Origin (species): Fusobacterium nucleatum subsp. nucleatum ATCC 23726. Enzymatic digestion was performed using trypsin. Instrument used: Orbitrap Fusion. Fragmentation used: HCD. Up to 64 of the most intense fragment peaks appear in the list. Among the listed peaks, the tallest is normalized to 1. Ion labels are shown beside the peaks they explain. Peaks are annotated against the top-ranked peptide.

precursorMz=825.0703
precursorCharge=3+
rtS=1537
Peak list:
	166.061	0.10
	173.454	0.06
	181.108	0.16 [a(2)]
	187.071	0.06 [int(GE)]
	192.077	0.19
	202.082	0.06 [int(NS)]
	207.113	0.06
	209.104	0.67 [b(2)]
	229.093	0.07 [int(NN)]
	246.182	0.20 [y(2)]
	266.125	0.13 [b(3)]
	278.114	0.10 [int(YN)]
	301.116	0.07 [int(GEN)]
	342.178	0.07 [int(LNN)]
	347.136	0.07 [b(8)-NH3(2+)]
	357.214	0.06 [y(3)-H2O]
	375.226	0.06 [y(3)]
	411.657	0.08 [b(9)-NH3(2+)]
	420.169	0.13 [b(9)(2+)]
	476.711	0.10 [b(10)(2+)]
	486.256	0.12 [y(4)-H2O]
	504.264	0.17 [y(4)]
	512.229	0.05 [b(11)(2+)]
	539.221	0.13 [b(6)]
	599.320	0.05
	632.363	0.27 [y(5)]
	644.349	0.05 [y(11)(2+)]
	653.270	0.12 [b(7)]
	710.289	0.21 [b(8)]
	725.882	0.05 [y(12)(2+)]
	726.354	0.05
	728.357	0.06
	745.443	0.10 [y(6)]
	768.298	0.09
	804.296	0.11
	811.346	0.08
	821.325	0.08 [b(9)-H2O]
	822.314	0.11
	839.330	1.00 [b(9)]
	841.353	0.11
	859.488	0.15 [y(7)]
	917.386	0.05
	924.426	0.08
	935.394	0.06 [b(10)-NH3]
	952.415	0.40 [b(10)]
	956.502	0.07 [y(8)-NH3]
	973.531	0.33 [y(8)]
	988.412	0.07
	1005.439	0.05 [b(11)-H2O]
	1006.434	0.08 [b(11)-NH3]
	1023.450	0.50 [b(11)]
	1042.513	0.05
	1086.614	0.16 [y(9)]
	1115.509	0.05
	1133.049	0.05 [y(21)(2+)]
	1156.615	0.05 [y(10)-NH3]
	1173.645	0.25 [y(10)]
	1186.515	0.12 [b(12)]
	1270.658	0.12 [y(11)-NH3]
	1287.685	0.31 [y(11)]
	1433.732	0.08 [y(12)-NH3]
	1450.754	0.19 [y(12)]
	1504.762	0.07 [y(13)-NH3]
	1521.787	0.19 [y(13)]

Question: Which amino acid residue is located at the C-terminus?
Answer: Lysine, i.e. K.

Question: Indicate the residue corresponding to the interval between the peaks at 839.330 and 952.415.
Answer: Difference 113.085, in line with leucine or isoleucine (L/I) (residue mass 113.084).

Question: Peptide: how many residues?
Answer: 23 residues long.

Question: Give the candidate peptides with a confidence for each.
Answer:
* AHGSGENGEIAYNSLNNIKEEVK (99%)

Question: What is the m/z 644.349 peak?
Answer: Ion: y(11)(2+). m/z: 644.349. Corresponds to the last 11 residues (NSLNNIKEEVK), charge 2+.

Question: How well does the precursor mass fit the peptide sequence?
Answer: The computed m/z is 825.0700; the error is therefore +0.4 ppm.